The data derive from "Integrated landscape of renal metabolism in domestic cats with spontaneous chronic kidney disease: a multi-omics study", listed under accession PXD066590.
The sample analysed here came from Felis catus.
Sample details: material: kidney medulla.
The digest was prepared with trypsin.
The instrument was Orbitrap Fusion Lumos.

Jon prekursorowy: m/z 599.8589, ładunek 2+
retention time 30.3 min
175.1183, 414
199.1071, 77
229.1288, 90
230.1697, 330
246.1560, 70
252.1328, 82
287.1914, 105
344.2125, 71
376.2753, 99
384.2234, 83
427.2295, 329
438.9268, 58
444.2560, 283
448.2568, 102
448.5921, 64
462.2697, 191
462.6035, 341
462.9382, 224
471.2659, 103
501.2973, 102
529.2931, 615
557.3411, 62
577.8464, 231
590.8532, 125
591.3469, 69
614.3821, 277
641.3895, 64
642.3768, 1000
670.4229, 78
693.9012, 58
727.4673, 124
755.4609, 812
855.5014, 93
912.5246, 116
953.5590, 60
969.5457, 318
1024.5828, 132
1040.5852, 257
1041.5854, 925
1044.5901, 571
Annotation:
  175.1183 y1 +R
  246.1560 y2 +A
  444.2560 y4 +PT
  557.3411 y5 +I
  670.4229 y6 +I
  855.5014 y8 +GQ
  912.5246 y9 +G
  287.1914 b1 +[+229.1629]-G
  344.2125 b2 +G
  529.2931 b4 +GQ
  642.3768 b5 +I
  755.4609 b6 +I
  953.5590 b8 +PT
  229.1288 y2-NH3
  427.2295 y4-NH3
  448.2568 y9-NH3 2+
  501.2973 a4
  614.3821 a5
  727.4673 a6
  590.8532 precursor-H2O 2+
  591.3469 precursor-NH3 2+
  199.1071 internal-PT
  230.1697 whole tag
Proposed peptide: [+229.1629]-GGGQIIPTAR
Confidence: 99%
Could also be: none
Monoisotopic mass: 1197.7033 Da; Precursor error: -0.0 ppm; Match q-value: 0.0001; Protein's organism: Felis catus; Observed mass: 1197.703 Da; Order taken from the database: G3-Q4, P7-T8